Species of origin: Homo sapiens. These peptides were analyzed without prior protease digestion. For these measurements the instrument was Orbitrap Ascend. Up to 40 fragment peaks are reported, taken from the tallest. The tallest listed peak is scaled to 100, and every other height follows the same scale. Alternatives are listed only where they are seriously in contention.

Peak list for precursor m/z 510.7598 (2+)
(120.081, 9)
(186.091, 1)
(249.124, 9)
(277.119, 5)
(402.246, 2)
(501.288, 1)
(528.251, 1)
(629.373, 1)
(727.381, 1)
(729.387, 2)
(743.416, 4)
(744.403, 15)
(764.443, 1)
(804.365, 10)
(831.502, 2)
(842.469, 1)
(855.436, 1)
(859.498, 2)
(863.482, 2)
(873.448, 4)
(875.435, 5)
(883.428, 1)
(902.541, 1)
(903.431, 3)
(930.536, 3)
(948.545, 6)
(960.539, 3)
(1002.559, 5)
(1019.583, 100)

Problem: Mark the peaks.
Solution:
ion	m/z
y7	744.403
y8 +E	873.448
b2 +FE	277.119
b7	804.365
b8 +V	903.431
y7-NH3	727.381
y8-H2O	855.436
a2	249.124
a8	875.435
immonium F	120.081

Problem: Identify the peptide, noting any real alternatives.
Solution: {"FEADRANVV": "98%"}

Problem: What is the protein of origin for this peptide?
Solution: Protein transport protein Sec16A (SEC16A, O15027), residues 624 to 632.

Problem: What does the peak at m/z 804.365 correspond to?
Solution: Ion b7 is the peak at m/z 804.365: the first 7 residues (FEADRAN), charge 1+.

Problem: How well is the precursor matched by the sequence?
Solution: Referenced to the computed m/z of 510.7591, the error is +1.4 ppm.